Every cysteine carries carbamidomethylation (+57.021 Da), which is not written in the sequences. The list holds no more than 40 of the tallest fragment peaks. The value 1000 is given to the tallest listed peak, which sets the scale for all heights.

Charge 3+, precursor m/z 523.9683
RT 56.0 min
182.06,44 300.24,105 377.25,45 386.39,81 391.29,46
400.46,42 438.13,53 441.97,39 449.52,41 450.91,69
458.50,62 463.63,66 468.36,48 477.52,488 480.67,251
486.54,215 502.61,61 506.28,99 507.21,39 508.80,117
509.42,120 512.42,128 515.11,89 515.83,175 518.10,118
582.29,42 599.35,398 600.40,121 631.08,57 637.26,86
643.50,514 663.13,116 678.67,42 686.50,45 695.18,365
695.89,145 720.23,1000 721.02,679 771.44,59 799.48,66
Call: KELLDTVTAPQKNL (prob. 0.99)
Modifications: none; Mass error: +3.6 ppm; Intensity explained: 49%; Cleavages seen: 4 of 13; From protein: Pigment epithelium-derived factor (SERPINF1, P36955); Position in protein: 123-136; Neutral mass: 1568.883 Da
Identified fragments: 300.24 b5^2+ or y5^2+, 377.25 y7-H2O^2+, 386.39 y7^2+, 391.29 b7-H2O^2+, 400.46 b7^2+, 450.91 b8^2+, 477.52 b9-H2O^2+ or y9-H2O^2+, 480.67 b13^3+, 486.54 y9^2+ or b9^2+, 518.10 precursor-H2O^3+, 599.35 y5 or b5, 663.13 b12^2+, 720.23 b13^2+, 771.44 y7, 799.48 b7

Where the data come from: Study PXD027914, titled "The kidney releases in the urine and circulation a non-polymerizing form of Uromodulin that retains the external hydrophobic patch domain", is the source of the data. The sample was obtained from Homo sapiens. Experimental condition: method: Orbitrap Fusion Lumos, chymotrypsin digest, CID. enzyme=chymotrypsin. Fragmentation | CID. MS2 resolution: low (0.5 m/z tolerance).